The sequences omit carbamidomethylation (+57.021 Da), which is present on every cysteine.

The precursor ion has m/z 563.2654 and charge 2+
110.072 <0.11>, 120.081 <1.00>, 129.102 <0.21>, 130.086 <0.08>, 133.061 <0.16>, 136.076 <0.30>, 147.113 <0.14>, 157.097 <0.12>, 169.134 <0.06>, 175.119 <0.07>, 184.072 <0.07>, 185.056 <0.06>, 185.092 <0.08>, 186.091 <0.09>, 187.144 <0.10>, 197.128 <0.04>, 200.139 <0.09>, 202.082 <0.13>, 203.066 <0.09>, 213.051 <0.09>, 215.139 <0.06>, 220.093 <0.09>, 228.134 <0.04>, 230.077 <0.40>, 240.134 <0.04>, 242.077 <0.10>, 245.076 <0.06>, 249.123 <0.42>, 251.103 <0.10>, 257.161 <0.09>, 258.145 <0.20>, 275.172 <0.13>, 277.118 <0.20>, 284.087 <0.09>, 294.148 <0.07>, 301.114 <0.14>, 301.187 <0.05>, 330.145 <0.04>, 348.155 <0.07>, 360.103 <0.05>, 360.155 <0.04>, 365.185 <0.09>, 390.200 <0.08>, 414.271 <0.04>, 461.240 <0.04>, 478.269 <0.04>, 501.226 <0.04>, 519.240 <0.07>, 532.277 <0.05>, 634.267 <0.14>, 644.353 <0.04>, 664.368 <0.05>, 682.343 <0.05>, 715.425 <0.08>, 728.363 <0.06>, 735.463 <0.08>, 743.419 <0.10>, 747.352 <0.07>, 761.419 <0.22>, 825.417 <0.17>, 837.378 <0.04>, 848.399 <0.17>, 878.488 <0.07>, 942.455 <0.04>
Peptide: NDAPSYLAM(+15.99)K (firm)
Modified residues: oxidation on M9
Elemental formula: C48H76N12O17S
Precursor error: -0.9 ppm
Explained intensity: 37%
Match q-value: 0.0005
Order not fixed by the main ion series: N1-D2, S5-Y6
Marked peaks: 129.102 [y1-H2O], 130.086 [y1-NH3], 136.076 [immonium Y], 147.113 [y1], 202.082 [a2], 213.051 [b2-NH3], 230.077 [b2], 277.118 [y2-NH3], 284.087 [b3-NH3], 294.148 [y2], 301.114 [b3], 301.187 [y3-CH4SO], 348.155 [y3-NH3], 365.185 [y3], 414.271 [y4-CH4SO], 461.240 [y4-NH3], 478.269 [y4], 532.277 [int. PSYLA], 664.368 [y6-CH4SO], 728.363 [y6], 761.419 [y7-CH4SO], 825.417 [y7]

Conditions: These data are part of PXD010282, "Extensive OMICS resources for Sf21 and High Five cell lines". Organisms in this study: Spodoptera frugiperda and Trichoplusia ni. Recorded for this sample: strain: Sf21; material: cells; extract: tryptic peptides, high pH reversed-phase prefractionated; method: MaxQuant Andromeda peak list, HCD FTMS. Digestion enzyme: trypsin. Processing: isotope clusters collapsed and converted to charge 1; other peaks left as measured.